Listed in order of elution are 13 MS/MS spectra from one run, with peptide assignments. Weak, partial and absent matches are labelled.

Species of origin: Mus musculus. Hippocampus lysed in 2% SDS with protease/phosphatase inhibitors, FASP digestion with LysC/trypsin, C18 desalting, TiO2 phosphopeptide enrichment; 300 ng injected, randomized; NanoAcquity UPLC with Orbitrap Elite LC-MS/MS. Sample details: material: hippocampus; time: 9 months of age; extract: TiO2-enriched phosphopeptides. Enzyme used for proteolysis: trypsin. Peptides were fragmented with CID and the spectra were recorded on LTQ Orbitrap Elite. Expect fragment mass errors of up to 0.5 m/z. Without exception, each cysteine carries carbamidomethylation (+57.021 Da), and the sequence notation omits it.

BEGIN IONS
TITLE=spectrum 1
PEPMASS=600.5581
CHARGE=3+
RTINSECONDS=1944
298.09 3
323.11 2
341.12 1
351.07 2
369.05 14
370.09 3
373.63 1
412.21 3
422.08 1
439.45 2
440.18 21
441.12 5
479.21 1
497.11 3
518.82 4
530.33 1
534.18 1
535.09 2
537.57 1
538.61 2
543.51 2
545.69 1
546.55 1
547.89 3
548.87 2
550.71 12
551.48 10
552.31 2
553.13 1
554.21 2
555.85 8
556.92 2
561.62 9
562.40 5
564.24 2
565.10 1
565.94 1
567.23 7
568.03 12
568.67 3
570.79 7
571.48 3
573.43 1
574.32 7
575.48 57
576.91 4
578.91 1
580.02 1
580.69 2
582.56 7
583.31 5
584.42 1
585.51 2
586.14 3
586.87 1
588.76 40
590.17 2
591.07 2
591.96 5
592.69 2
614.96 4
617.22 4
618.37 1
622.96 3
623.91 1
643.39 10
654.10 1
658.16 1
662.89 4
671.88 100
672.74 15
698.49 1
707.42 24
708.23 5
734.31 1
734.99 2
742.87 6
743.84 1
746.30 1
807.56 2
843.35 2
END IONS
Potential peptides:
- EGEAAGGDHETESTS(+79.97)DK (confidence 55%)
- EGEAAGGDHETEST(+79.97)SDK (confidence 25%)
- EGEAAGGDHETES(+79.97)TSDK (confidence 15%)
Same sequence; the site is what is uncertain.
Source protein: Phosphatidate cytidylyltransferase 1 (Cds1, P98191)
Interpreted peaks (best match):
mz,ion
298.09,b3-H2O
369.05,b4-H2O
370.09,b4-H2O iso1
440.18,b5-H2O
441.12,b5-H2O iso1
568.03,prec-H3PO4+++
614.96,y10++
617.22,y5
618.37,y5 iso1
622.96,y12-H3PO4++
643.39,y11++
671.88,y12++
707.42,y13++
742.87,y14++

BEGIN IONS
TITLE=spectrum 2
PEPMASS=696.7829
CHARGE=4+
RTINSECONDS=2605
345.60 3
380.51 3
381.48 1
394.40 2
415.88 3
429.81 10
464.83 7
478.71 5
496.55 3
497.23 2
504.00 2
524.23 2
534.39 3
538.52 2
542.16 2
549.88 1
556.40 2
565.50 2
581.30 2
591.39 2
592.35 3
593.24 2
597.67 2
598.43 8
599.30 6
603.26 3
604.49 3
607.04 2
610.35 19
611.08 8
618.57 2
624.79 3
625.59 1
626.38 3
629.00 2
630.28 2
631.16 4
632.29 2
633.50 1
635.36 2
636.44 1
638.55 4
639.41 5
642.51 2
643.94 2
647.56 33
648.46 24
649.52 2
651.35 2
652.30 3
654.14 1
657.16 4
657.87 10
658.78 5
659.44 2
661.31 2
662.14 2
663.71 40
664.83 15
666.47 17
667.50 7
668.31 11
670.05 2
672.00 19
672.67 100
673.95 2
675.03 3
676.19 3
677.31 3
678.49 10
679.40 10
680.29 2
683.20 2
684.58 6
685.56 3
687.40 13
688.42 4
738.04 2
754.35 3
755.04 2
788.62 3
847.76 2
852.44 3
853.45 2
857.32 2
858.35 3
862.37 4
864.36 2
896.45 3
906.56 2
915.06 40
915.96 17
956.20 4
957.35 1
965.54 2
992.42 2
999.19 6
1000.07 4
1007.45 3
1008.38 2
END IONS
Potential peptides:
- VTRS(+79.97)PS(+79.97)PAPQEEHSEPEMTEEEK (confidence 80%)
- VT(+79.97)RSPS(+79.97)PAPQEEHSEPEMTEEEK (confidence 10%)
- VT(+79.97)RS(+79.97)PSPAPQEEHSEPEMTEEEK (confidence 5%)
Same sequence; the site is what is uncertain.
Source protein: Arginine/serine-rich protein PNISR (Pnisr, A2AJT4)
Interpreted peaks (best match):
mz,ion
429.81,b8-H3PO4++
524.23,b4
534.39,y4
598.43,b15+++
610.35,y15+++
666.47,y17+++
672.67,prec-H3PO4++++
858.35,b8-H3PO4
896.45,b16-H3PO4++
915.06,y15++
992.42,y8

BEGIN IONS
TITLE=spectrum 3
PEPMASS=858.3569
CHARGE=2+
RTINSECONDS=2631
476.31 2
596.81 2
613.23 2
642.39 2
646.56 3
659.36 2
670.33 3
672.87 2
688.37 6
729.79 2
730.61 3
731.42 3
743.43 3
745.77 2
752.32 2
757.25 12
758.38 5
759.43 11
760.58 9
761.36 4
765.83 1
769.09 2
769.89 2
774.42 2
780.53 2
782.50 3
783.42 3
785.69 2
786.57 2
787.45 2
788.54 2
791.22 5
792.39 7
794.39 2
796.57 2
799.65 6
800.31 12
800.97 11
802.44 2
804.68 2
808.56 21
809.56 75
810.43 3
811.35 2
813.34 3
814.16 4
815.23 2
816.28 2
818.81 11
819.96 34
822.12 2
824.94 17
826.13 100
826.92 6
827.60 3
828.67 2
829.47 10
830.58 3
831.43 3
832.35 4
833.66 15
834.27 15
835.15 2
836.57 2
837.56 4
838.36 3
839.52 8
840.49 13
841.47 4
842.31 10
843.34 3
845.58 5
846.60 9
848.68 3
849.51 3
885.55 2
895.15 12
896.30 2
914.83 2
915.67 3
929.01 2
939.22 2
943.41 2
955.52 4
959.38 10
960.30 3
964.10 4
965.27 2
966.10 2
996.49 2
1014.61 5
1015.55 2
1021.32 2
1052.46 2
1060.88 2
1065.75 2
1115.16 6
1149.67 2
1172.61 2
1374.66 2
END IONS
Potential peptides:
- (+42.01)-SEGESQTVVSSGS(+79.97)DPK (confidence 40%)
- (+42.01)-SEGESQTVVSS(+79.97)GSDPK (confidence 35%)
- (+42.01)-SEGESQTVVS(+79.97)SGSDPK (confidence 15%)
Same sequence; the site is what is uncertain.
Source protein: Nuclear receptor-binding protein (Nrbp1, Q99J45)
Interpreted peaks (best match):
mz,ion
659.36,y7-H3PO4
670.33,y6
743.43,b7-H2O
757.25,y7
809.56,prec-H3PO4++
842.31,b8-H2O
955.52,y9
959.38,b9
960.30,b9 iso1
1374.66,b14-H3PO4

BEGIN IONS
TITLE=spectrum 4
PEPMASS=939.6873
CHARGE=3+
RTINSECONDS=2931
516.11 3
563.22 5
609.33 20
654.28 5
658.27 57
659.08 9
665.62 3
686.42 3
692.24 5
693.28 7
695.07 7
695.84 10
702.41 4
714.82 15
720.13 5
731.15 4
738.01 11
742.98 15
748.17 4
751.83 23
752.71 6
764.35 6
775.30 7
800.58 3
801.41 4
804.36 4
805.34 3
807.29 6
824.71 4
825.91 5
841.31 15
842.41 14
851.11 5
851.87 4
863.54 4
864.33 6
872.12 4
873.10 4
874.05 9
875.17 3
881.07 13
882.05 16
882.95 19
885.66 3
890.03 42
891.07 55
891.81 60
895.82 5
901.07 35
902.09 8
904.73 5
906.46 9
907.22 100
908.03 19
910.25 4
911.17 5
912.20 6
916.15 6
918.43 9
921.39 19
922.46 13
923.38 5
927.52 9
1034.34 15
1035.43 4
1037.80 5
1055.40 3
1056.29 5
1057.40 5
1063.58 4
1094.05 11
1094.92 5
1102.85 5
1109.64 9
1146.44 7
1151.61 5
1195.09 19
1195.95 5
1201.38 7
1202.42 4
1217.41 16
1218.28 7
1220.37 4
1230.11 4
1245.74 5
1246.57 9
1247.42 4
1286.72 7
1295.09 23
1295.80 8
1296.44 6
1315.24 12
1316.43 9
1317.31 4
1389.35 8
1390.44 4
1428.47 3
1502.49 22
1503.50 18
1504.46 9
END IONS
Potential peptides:
- VESLSDGSSHM(+15.99)AGDLPS(+79.97)DEDEGEDDK (confidence 98%)
Mods: oxidation on M11 and phosphorylation on S17
Error: -3.2 ppm
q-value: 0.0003
Source protein: Zinc finger and BTB domain-containing protein 18 (Zbtb18, Q9WUK6)
Interpreted peaks:
mz,ion
516.11,b5
563.22,y5
609.33,b12++ or y11-H3PO4++
658.27,y11++
692.24,y6
714.82,y12++
742.98,b15-H2O++
751.83,b15++ or y14-H3PO4++
775.30,b8
807.29,y7
907.22,prec-H3PO4+++
1094.05,y20++
1146.44,b11
1195.09,y22++
1217.41,b12 or y11-H3PO4
1295.09,y24++
1315.24,y11
1316.43,y11 iso1
1389.35,b14
1390.44,b14 iso1
1428.47,y12
1502.49,b15
1503.50,b15 iso1

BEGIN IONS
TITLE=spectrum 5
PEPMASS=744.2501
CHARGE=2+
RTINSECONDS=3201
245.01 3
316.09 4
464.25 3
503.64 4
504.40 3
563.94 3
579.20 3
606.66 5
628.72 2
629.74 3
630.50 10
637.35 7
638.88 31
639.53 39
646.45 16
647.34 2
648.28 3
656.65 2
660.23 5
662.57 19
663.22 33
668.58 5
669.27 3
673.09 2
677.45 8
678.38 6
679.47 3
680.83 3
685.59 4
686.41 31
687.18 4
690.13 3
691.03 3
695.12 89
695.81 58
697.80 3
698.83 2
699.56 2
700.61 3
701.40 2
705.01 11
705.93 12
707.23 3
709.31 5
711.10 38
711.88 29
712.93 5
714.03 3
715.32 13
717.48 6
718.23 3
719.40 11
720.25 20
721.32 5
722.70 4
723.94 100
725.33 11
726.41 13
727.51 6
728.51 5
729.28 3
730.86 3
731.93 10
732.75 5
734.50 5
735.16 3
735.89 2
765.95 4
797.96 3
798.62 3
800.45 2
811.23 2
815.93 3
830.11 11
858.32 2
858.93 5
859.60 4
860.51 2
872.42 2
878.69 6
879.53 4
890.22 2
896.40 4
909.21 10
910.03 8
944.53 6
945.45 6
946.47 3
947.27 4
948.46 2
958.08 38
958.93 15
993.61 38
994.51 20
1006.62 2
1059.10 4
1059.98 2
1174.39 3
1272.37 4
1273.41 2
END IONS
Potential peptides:
- S(+79.97)QGSTSNS(+79.97)DWMK (confidence 65%)
- S(+79.97)QGSTS(+79.97)NSDWMK (confidence 15%)
- SQGS(+79.97)TSNS(+79.97)DWMK (confidence 5%)
- none of these (confidence 15%)
Same sequence; the site is what is uncertain.
Source protein: Microtubule-associated protein 1B (Map1b, P14873)
Interpreted peaks (best match):
mz,ion
464.25,y3
579.20,y4
648.28,y5-H3PO4
695.12,prec-H3PO4++
725.33,b7-NH3
811.23,b8-H3PO4
909.21,b8
947.27,y7
948.46,y7 iso1
1174.39,y10-H2O

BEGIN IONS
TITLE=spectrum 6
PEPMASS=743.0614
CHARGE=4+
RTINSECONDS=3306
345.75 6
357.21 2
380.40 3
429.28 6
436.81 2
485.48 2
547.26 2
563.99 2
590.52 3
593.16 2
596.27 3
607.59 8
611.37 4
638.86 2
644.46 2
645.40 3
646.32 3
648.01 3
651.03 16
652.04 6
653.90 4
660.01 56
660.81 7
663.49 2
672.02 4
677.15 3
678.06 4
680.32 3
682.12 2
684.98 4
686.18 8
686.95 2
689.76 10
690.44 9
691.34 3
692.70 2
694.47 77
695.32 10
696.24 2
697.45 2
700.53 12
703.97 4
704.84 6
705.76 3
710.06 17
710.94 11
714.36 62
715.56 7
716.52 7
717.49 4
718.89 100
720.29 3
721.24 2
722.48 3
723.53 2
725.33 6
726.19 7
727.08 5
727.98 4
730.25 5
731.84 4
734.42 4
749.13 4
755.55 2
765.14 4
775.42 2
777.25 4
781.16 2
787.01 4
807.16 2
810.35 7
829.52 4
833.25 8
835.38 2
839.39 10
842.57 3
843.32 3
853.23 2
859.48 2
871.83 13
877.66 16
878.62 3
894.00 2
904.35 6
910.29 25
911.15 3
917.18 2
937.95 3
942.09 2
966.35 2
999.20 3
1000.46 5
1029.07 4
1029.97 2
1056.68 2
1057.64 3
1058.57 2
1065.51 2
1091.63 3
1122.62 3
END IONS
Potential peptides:
- LQDS(+79.97)SDPDTGSEEEVSSRLS(+79.97)PPHSPR (confidence 55%)
- LQDSS(+79.97)DPDTGSEEEVSSRLS(+79.97)PPHSPR (confidence 30%)
Same sequence; the site is what is uncertain.
Source protein: Rho guanine nucleotide exchange factor 2 (Arhgef2, Q60875)
Interpreted peaks (best match):
mz,ion
357.21,b3
651.03,y11++
690.44,y6
691.34,y6 iso1
700.53,y12++
718.89,prec-H3PO4++++
725.33,b7-H3PO4
726.19,b6
839.39,y7-H2O
871.83,y23+++
877.66,y24-H3PO4+++
910.29,y24+++ or a8
1091.63,b20-H3PO4++

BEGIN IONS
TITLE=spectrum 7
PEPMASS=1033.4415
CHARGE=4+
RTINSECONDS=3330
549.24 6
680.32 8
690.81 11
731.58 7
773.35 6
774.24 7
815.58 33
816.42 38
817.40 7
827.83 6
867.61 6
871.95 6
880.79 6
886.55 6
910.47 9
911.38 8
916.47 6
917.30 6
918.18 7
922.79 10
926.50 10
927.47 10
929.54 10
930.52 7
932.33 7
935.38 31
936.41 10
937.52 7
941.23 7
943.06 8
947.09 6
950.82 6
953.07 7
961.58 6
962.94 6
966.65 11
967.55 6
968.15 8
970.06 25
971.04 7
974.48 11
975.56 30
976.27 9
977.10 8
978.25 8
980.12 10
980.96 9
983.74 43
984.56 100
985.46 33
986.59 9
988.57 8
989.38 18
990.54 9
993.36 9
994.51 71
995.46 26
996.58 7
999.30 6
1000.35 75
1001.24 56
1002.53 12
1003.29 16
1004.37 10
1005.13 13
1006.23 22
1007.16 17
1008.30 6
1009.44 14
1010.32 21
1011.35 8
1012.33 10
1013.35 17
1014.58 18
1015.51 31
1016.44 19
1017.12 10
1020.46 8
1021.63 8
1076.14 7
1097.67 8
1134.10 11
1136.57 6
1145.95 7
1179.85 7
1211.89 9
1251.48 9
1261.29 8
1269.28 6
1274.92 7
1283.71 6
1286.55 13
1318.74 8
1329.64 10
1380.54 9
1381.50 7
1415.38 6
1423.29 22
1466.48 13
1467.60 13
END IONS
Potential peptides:
- NIQQDNSEAGTQPQVQTDGQQTSQS(+79.97)PPS(+79.97)PELTSEESK (confidence 25%)
- NIQQDNSEAGTQPQVQTDGQQTSQS(+79.97)PPSPELTS(+79.97)EESK (confidence 20%)
- NIQQDNSEAGTQPQVQTDGQQTSQS(+79.97)PPSPELTSEES(+79.97)K (confidence 20%)
- NIQQDNSEAGTQPQVQTDGQQTSQS(+79.97)PPSPELT(+79.97)SEESK (confidence 10%)
- none of these (confidence 25%)
Same sequence; the site is what is uncertain.
Interpreted peaks (best match):
mz,ion
680.32,y6
690.81,y12++
929.54,b8
930.52,b8 iso1
978.25,b18++
1000.35,b9
1001.24,b9 iso1
1002.53,y9-NH3
1097.67,y20-H3PO4++
1261.29,y22++
1286.55,b12
1380.54,y12
1381.50,y12 iso1
1423.29,y25++

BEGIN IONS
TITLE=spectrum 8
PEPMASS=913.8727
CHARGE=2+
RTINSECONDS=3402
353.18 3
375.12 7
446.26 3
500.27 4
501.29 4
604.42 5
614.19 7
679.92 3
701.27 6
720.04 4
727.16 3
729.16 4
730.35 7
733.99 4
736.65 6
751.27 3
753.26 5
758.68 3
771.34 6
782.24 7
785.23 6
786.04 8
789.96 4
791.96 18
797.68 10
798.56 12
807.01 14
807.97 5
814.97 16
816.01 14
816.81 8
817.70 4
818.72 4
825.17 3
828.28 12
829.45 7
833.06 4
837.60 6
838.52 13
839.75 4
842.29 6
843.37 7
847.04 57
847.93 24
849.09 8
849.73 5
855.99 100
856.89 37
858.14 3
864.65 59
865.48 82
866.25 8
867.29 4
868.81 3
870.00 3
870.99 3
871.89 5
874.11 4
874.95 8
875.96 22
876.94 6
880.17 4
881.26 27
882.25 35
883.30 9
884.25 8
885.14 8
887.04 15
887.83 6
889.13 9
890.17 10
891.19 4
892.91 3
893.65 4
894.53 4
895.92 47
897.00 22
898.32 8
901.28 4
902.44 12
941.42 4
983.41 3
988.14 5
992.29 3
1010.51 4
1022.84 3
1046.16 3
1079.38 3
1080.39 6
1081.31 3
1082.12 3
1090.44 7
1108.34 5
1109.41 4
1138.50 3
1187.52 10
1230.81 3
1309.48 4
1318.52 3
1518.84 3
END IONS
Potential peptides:
- EQLM(+15.99)NSS(+79.97)LGS(+79.97)GTASLR (confidence 80%)
- EQLM(+15.99)NSS(+79.97)LGSGT(+79.97)ASLR (confidence 5%)
- none of these (confidence 15%)
Same sequence; the site is what is uncertain.
Source protein: Disks large homolog 4 (Dlg4, Q62108)
Interpreted peaks (best match):
mz,ion
353.18,b3-H2O
375.12,y3
446.26,y4
500.27,b4-H2O
614.19,b5-H2O
701.27,b6-H2O
730.35,y8-H3PO4
753.26,y7-H2O
771.34,y7
828.28,y8
829.45,y8 iso1
843.37,y9-H3PO4
864.65,prec-H3PO4++
901.28,b8-H3PO4
941.42,y9
1010.51,y10-H3PO4
1090.44,y10-H2O
1108.34,y10
1109.41,y10 iso1
1309.48,y12

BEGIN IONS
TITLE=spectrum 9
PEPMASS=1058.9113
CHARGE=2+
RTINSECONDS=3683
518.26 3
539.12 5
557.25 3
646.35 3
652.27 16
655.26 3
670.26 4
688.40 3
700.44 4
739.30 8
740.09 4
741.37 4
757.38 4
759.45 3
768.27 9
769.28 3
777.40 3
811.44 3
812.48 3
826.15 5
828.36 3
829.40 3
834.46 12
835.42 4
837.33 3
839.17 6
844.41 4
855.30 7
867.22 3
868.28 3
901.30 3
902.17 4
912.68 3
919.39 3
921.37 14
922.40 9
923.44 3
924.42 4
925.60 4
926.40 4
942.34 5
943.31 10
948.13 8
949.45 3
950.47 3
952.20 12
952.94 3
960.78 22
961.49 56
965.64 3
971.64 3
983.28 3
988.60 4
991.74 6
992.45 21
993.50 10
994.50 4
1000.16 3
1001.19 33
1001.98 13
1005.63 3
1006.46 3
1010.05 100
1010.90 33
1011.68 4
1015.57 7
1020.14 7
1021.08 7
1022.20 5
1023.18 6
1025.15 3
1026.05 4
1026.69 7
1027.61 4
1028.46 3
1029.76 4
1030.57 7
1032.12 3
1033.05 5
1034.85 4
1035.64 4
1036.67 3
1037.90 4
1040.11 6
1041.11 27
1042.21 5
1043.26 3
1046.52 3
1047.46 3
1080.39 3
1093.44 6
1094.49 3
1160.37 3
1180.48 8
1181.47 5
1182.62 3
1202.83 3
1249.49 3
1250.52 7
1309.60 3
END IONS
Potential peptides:
- S(+79.97)ATLSS(+79.97)TESTASGMQDEVR (confidence 30%)
- S(+79.97)ATLS(+79.97)STESTASGMQDEVR (confidence 20%)
- S(+79.97)ATLSST(+79.97)ESTASGMQDEVR (confidence 10%)
- S(+79.97)AT(+79.97)LSSTESTASGMQDEVR (confidence 10%)
- none of these (confidence 30%)
Same sequence; the site is what is uncertain.
Interpreted peaks (best match):
mz,ion
518.26,y4
646.35,y5
777.40,y6
834.46,y7
835.42,y7 iso1
839.17,b8-H3PO4
921.37,y8
922.40,y8 iso1
992.45,y9
993.50,y9 iso1
1010.05,prec-H3PO4++
1093.44,y10
1094.49,y10 iso1
1180.48,y11
1181.47,y11 iso1
1309.60,y12

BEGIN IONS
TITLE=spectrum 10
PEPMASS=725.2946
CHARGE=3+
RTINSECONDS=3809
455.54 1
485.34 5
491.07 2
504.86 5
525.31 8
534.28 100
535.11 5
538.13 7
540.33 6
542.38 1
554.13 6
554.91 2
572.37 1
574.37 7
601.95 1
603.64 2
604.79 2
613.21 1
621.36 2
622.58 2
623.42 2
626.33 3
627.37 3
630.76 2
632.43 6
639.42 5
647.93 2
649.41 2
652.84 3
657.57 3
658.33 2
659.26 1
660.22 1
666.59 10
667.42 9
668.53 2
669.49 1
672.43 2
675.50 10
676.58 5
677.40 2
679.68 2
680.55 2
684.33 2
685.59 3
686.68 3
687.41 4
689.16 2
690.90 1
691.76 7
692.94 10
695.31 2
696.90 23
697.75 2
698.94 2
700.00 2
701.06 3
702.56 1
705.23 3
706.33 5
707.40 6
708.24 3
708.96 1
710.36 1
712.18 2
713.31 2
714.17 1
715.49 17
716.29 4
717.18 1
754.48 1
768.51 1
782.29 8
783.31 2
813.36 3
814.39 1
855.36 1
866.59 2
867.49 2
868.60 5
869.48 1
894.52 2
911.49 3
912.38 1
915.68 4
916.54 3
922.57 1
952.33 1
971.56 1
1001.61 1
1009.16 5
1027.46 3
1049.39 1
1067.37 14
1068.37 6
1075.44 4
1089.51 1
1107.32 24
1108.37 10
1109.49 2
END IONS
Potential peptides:
- ASLS(+79.97)PMDEPVPDSES(+79.97)PVEK (confidence 70%)
- AS(+79.97)LSPMDEPVPDSES(+79.97)PVEK (confidence 30%)
Same sequence; the site is what is uncertain.
Source protein: Microtubule-associated protein 1B (Map1b, P14873)
Interpreted peaks (best match):
mz,ion
534.28,y9++
632.43,y11++
692.94,prec-H3PO4+++
696.90,y12++
782.29,b7
783.31,b7 iso1
813.36,b8-H3PO4
814.39,b8-H3PO4 iso1
1067.37,y9
1068.37,y9 iso1
1107.32,b10
1108.37,b10 iso1

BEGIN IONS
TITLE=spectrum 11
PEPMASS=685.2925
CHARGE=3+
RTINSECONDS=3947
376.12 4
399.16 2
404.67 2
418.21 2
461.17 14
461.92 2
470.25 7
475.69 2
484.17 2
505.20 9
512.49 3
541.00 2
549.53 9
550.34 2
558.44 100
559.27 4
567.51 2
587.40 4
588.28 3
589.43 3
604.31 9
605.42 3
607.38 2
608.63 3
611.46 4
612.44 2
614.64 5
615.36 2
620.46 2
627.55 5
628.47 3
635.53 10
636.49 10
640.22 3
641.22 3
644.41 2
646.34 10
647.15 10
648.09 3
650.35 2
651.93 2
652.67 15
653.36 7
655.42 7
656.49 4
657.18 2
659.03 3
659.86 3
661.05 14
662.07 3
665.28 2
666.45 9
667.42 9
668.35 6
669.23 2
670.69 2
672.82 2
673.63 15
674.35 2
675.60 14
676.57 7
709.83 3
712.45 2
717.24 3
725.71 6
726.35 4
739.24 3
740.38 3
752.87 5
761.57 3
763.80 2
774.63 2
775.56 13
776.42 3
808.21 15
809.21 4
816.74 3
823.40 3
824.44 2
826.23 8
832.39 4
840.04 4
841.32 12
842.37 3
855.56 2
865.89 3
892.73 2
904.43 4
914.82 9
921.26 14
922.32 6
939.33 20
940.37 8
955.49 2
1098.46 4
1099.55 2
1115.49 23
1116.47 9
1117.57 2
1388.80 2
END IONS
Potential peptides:
- QNS(+79.97)EEASLPGEDIVEDNK (confidence 99%)
Mods: phosphorylation on S3
Error: +1.5 ppm
Source protein: Potassium voltage-gated channel subfamily KQT member 2 (Kcnq2, Q9Z351)
Interpreted peaks:
mz,ion
376.12,y3
505.20,y4
558.44,y10++
604.31,y5
605.42,y5 iso1
641.22,b6-H3PO4
652.67,prec-H3PO4+++
739.24,b6
775.56,b14++
808.21,b7-H2O
826.23,b7
832.39,y7
841.32,b8-H3PO4
842.37,b8-H3PO4 iso1
921.26,b8-H2O
939.33,b8
940.37,b8 iso1
1115.49,y10
1116.47,y10 iso1

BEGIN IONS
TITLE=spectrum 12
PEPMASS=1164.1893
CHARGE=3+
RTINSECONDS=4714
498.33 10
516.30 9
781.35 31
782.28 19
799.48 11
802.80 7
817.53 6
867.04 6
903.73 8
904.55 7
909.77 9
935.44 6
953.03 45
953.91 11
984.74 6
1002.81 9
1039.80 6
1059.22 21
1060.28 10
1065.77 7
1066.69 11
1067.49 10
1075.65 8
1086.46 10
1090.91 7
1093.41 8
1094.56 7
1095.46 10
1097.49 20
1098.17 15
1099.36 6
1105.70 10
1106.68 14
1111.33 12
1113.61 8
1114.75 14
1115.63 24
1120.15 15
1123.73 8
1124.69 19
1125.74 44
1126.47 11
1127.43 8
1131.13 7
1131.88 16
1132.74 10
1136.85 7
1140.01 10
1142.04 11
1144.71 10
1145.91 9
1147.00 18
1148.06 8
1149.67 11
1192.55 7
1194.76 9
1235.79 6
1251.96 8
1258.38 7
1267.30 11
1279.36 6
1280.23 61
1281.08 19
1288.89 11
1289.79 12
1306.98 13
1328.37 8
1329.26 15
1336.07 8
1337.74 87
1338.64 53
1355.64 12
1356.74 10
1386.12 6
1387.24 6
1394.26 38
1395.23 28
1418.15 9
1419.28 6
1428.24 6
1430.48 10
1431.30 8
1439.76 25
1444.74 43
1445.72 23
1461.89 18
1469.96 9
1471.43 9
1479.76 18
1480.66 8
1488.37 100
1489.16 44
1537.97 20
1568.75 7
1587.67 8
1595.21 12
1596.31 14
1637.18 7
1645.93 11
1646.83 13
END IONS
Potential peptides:
- TVTDVSTIDGNAAELVSGRPLSDTT(+79.97)EPSS(+79.97)PEGK (confidence 30%)
- TVTDVSTIDGNAAELVSGRPLSDT(+79.97)TEPSS(+79.97)PEGK (confidence 25%)
- TVTDVSTIDGNAAELVSGRPLS(+79.97)DTTEPSS(+79.97)PEGK (confidence 10%)
- TVTDVSTIDGNAAELVS(+79.97)GRPLSDTTEPSS(+79.97)PEGK (confidence 10%)
- none of these (confidence 25%)
Same sequence; the site is what is uncertain.
Interpreted peaks (best match):
mz,ion
498.33,b5-H2O
516.30,b5
781.35,y7
782.28,y7 iso1
799.48,b8-H2O
802.80,y14++
817.53,b8
909.77,y16++
953.03,y17++
1002.81,y18++
1059.22,y19++
1086.46,b11-NH3
1123.73,y20++
1131.88,prec-H3PO4+++
1192.55,y10
1194.76,y22++
1280.23,y24++
1306.98,b26-H3PO4++
1337.74,y25++
1355.64,b26++ or b27-H3PO4++
1394.26,y26++ or y12
1444.74,y27++
1488.37,y28++
1537.97,y29++
1568.75,b16-H2O
1587.67,y14-NH3
1595.21,y30++ or b31-H3PO4++
1645.93,y31++

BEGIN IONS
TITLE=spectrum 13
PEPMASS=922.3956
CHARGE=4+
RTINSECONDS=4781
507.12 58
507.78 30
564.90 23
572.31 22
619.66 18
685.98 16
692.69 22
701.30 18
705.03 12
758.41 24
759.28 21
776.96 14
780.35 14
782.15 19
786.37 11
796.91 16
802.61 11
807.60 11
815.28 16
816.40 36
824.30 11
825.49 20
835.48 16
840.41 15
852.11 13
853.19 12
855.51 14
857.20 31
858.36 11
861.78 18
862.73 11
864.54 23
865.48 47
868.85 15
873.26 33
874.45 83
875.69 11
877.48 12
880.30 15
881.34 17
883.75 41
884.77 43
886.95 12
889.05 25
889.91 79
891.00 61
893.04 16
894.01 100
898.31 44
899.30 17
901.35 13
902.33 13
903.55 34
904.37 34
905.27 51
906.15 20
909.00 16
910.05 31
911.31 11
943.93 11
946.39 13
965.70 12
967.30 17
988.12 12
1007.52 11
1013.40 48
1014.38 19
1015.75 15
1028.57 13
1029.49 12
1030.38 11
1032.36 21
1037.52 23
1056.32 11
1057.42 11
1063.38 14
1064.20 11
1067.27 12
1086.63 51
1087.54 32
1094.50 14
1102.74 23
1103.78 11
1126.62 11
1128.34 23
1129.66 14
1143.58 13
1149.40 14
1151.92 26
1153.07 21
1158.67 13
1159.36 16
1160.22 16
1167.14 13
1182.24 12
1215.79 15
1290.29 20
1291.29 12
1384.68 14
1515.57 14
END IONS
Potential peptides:
- EVDPSTGELQSLQMPESEGPS(+79.97)S(+79.97)LDPSQEGPTGLK (confidence 40%)
- EVDPSTGELQSLQMPES(+79.97)EGPSS(+79.97)LDPSQEGPTGLK (confidence 35%)
- EVDPSTGELQSLQMPES(+79.97)EGPS(+79.97)SLDPSQEGPTGLK (confidence 15%)
Same sequence; the site is what is uncertain.
Source protein: Sequestosome-1 (Sqstm1, Q64337)
Interpreted peaks (best match):
mz,ion
572.31,y6
701.30,y7
815.28,b8
865.48,y16++
898.31,prec-H3PO4++++
1013.40,y10
1014.38,y10 iso1
1086.63,y20++
1143.58,b11
1151.92,y21++
1384.68,b13
1515.57,b14